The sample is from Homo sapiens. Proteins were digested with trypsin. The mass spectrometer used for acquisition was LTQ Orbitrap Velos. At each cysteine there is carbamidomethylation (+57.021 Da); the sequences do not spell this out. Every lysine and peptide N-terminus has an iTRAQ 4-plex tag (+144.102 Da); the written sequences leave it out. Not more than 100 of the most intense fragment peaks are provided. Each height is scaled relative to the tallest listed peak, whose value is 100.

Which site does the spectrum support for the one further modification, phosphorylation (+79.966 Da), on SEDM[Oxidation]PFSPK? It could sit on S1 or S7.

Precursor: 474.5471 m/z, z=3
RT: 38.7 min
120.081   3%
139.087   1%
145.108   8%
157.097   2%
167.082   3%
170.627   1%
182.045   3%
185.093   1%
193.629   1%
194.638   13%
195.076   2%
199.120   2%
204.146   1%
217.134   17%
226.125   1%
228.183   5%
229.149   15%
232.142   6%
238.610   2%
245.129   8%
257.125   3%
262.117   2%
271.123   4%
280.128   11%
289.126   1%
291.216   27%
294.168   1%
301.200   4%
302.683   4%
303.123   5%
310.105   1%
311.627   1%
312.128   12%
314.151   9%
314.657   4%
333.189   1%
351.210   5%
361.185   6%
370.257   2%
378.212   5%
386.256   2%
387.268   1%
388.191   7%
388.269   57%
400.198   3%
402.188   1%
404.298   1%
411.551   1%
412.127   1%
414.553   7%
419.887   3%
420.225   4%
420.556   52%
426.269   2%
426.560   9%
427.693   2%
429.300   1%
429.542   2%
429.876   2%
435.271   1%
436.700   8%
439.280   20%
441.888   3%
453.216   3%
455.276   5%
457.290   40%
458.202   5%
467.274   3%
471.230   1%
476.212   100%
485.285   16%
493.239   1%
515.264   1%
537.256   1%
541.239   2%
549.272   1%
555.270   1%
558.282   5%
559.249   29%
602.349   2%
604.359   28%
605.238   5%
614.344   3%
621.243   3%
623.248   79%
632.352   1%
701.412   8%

The modification is located at S7, i.e. SEDM[Oxidation]PFS[Phospho]PK. Ion evidence (b(1) at 232.142, b(3) at 476.212 and b(4) at 623.248) fits S7, not S1.

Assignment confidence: 0.99
Assigned peaks: 120.081 -> immonium F | 145.108 -> whole tag | 194.638 -> y(2)++ | 204.146 -> a(1) | 217.134 -> internal-PF-CO | 229.149 -> y(3)-H3PO4++ | 232.142 -> b(1) | 245.129 -> internal-PF | 291.216 -> y(1) | 302.683 -> y(4)-H3PO4++ | 333.189 -> a(2) | 351.210 -> y(5)-H3PO4++ | 361.185 -> b(2) | 370.257 -> y(2)-H2O | 388.269 -> y(2) | 400.198 -> y(5)++ | 412.127 -> internal-PFS[Phospho] | 441.888 -> parent-H3PO4+++ | 453.216 -> parent-CH4SO+++ | 457.290 -> y(3)-H3PO4 | 458.202 -> b(3)-H2O | 476.212 -> b(3) | 537.256 -> y(3)-H2O | 555.270 -> y(3) | 559.249 -> b(4)-CH4SO | 604.359 -> y(4)-H3PO4 | 605.238 -> b(4)-H2O | 623.248 -> b(4) | 701.412 -> y(5)-H3PO4